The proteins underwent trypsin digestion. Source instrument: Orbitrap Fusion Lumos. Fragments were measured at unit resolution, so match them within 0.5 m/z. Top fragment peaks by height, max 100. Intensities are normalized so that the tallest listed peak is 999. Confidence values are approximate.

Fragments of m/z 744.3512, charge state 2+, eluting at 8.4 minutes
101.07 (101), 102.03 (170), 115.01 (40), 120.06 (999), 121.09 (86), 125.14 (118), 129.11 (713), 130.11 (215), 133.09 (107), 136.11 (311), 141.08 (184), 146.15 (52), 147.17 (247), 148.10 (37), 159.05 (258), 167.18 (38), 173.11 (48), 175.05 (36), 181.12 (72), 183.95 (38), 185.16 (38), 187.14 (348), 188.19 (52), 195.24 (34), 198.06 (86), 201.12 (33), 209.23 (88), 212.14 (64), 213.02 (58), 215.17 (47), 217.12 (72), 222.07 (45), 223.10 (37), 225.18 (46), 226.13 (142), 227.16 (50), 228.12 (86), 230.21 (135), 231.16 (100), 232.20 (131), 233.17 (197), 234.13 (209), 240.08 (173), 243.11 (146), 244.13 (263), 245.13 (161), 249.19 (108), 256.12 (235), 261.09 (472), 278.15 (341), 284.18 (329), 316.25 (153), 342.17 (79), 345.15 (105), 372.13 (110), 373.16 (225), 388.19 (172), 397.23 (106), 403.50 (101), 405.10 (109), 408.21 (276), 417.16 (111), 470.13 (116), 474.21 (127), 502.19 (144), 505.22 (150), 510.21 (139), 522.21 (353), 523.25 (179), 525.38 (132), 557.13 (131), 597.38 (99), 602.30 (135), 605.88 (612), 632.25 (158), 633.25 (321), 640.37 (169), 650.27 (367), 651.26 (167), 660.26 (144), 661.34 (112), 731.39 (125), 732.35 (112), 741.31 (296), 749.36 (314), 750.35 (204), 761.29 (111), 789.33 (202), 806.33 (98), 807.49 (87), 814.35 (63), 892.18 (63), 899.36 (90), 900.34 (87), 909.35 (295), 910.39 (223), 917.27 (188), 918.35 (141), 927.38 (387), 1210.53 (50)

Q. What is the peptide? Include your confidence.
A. YNPWWTDKYSK (confident)

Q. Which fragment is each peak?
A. {"y1+": 147.17, "y2+": 234.13, "y3+": 397.23, "y4+": 525.38, "y5+": 640.37, "y6+": 741.31, "y7+": 927.38, "y9+": 1210.53, "y9++": 605.88, "b2+": 278.15, "y1-H2O+": 129.11, "y2-NH3+": 217.12, "b2-NH3+": 261.09, "imm W": 159.05}